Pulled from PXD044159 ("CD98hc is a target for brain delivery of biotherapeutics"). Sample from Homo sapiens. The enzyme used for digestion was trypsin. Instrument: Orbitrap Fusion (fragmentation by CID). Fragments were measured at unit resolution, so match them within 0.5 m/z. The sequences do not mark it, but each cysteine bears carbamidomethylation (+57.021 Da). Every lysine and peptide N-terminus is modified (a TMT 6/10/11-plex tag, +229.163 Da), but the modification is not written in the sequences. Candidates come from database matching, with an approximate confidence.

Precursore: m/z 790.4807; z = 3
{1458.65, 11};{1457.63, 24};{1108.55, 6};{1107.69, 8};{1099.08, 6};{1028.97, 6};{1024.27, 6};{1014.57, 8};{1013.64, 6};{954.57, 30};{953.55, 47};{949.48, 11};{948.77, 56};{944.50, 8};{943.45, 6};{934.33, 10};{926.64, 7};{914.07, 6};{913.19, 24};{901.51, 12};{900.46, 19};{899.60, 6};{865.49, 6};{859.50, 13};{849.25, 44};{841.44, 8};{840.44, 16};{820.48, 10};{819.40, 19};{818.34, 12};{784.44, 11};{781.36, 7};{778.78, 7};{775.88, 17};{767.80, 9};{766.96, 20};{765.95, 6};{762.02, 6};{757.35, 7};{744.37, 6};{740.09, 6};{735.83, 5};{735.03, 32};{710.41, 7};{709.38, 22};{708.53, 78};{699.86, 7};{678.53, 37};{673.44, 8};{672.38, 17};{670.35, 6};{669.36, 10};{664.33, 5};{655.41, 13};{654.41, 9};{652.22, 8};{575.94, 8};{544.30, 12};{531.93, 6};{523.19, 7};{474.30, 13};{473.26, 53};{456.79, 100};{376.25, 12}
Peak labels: {"y11(2+)": 708.53, "b16(2+)": 948.77, "y2": 473.26, "b7": 953.55, "b14(2+)": 849.25, "b11(2+)": 678.53, "b12(2+)": 735.03, "b7 isotope": 954.57, "b15(2+)": 913.19, "y6": 900.46, "y4": 672.38, "b6": 840.44, "y4-NH3": 655.41, "y2 isotope": 474.30, "y1": 376.25, "y3": 544.30, "y6 isotope": 901.51, "b11-H2O(2+)": 669.36, "y4-H2O": 654.41, "y4 isotope": 673.44, "b6 isotope": 841.44, "y8(2+)": 575.94, "y15(2+)": 899.60}
Candidates:
1. IVEVLGIPPAHILDQAPK via the M+1 peak (confidence 0.90)
Modifications: only the fixed ones | Monoisotopic mass: 2367.4295 Da | Share of listed intensity explained: 55% | Backbone bonds with an ion: 10 of 17 | Measured neutral mass: 2368.420 Da (M+1 peak)